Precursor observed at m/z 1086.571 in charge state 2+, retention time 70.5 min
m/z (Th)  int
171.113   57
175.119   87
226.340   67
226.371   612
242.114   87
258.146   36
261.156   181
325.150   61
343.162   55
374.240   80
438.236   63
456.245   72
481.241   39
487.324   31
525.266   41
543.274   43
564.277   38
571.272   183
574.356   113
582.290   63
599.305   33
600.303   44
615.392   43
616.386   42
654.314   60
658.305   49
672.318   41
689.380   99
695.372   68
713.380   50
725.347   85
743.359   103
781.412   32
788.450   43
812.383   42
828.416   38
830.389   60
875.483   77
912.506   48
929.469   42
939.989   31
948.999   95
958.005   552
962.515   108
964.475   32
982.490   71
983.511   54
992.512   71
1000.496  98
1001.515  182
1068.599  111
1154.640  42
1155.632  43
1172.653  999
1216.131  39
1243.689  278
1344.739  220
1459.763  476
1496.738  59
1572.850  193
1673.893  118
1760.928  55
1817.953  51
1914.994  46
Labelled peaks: 261.16 [y2+], 374.24 [y3+], 487.32 [y4+], 574.36 [y5+], 689.38 [y6+], 788.45 [y7+], 875.48 [y8+], 962.52 [y9+], 1172.65 [y11+], 1243.69 [y12+], 1344.74 [y13+], 1459.76 [y14+], 1572.85 [y15+], 1673.89 [y16+], 1760.93 [y17+], 1817.95 [y18+], 1914.99 [y19+], 958.01 [y19++], 1001.52 [y20++], 171.11 [b2+], 258.15 [b3+], 600.30 [b7+], 713.38 [b8+], 828.42 [b9+], 1000.50 [b11+], 1154.64 [y11-H2O+], 1155.63 [y11-NH3+], 949.00 [y19-H2O++], 992.51 [y20-H2O++], 481.24 [b6-H2O+], 582.29 [b7-H2O+], 695.37 [b8-H2O+], 982.49 [b11-H2O+], 242.11 [int SPG], 343.16 [int PGST], 456.25 [int PGSTI], 571.27 [int PGSTID], 599.31 [int PLSSVD]
ID: VASPGSTIDTAPLSSVDSLINK
ID confidence: very high, 99%
Other possibilities: none
Modifications: none
Molecular formula: C93H158N24O35
Monoisotopic mass: 2171.1321 Da
Matched intensity: 72%
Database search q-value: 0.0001
Source protein: Cingulin (CGN, Q9P2M7)
Residues: 163-184
Protein's organism: Homo sapiens
Stretches of unproven order: V1-A2, P12-L13, N21-K22

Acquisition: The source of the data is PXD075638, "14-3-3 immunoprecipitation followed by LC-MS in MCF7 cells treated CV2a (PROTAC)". The sample was obtained from Homo sapiens. The sample: strain: MCF7; material: cells; extract: pan-14-3-3 immunoprecipitation. The proteins had been digested by trypsin. The instrument in this experiment was Orbitrap Exploris 480; ions were fragmented by HCD.